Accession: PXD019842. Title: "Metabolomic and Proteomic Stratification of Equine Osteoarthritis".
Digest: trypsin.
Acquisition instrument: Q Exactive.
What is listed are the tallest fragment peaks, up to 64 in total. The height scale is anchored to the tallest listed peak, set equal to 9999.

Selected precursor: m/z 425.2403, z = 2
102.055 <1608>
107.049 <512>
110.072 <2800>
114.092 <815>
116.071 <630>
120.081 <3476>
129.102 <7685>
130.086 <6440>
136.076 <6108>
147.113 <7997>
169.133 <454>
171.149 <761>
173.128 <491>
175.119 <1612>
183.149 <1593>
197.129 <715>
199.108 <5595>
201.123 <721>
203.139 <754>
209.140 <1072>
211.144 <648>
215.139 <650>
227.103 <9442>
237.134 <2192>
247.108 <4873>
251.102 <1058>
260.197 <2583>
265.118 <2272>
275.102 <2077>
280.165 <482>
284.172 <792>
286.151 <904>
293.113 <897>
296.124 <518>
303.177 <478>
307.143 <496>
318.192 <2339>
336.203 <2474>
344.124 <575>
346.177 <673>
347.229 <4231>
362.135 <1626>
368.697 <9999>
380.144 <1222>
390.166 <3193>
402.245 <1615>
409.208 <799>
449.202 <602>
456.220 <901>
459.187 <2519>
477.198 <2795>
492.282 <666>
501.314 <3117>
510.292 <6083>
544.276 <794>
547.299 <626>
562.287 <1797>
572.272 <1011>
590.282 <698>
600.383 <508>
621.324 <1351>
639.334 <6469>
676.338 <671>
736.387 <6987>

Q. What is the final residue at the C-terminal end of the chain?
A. Residue: lysine (K).

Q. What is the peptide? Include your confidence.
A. LPEYSLK, high, 99%

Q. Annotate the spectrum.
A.
imm E 102.055
y1-H2O 129.102
y1-NH3 130.086
imm Y 136.076
y1 147.113
internal SL-CO 173.128
a2 183.149
internal PE-CO 199.108
internal SL 201.123
b2 211.144
internal PE 227.103
internal YS 251.102
y2 260.197
internal EY-CO 265.118
internal EY-H2O 275.102
internal EY 293.113
y3 347.229
internal EYS-H2O 362.135
y6(2+) 368.697
internal EYS 380.144
internal PEY 390.166
internal PEYS 477.198
y4-H2O 492.282
y4 510.292
a5 562.287
b5-H2O 572.272
b5 590.282
y5-H2O 621.324
y5 639.334
y6 736.387

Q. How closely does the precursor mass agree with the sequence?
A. The m/z should be 425.2395 in theory, so the error is +2.0 ppm.

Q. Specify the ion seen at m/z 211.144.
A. Peak m/z 211.144 -> b2: the first 2 residues (LP), charge 1+.

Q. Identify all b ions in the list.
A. b2 and b5.